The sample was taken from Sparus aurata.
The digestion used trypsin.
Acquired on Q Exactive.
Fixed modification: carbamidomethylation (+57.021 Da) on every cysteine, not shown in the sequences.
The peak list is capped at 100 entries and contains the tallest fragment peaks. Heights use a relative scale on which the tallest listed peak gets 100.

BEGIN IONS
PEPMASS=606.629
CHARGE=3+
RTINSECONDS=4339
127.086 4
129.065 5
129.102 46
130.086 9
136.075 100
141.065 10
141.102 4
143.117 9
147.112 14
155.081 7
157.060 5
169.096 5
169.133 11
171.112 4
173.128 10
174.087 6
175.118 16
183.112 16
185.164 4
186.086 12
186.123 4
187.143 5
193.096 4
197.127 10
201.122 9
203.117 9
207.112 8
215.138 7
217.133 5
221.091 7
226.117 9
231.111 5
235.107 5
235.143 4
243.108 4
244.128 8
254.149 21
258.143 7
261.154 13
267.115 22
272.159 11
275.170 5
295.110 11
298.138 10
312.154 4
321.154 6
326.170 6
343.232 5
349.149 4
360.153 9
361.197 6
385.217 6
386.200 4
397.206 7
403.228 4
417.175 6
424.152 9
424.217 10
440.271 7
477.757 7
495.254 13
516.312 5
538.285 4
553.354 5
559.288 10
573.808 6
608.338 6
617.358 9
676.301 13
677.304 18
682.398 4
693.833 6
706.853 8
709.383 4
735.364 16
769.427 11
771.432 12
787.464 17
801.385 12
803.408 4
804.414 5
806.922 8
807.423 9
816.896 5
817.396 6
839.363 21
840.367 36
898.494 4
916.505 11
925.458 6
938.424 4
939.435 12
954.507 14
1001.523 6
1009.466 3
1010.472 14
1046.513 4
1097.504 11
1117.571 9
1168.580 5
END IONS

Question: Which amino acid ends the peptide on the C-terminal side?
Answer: K = lysine.

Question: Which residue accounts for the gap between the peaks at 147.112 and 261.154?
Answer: They sit 114.042 apart, and that matches asparagine (N) (residue mass 114.043).

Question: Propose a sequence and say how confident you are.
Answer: GGAYGPFDKDTTLAYNK
Confidence: confident, 99%

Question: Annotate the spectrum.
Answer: 129.102 -> y1-H2O, 130.086 -> y1-NH3, 136.075 -> Y immonium, 147.112 -> y1, 186.086 -> b3, 244.128 -> y2-NH3, 261.154 -> y2, 321.154 -> a4, 349.149 -> b4, 360.153 -> int PFD, 397.206 -> y7-NH3^2+, 417.175 -> int GPFD, 424.217 -> y3, 495.254 -> y4, 608.338 -> y5, 706.853 -> y12^2+, 709.383 -> y6, 735.364 -> y13^2+, 816.896 -> y14^2+, 817.396 -> y14^2+ isotope, 925.458 -> y8, 1168.580 -> y10
Likely co-fragmented peptide: M[+15.9949]FEGLTLQQK/2 at m/z 605.81, with 275.170 -> y2, 295.110 -> b2, 403.228 -> y3, 424.152 -> b3, 516.312 -> y4, 617.358 -> y5, 787.464 -> y7, 916.505 -> y8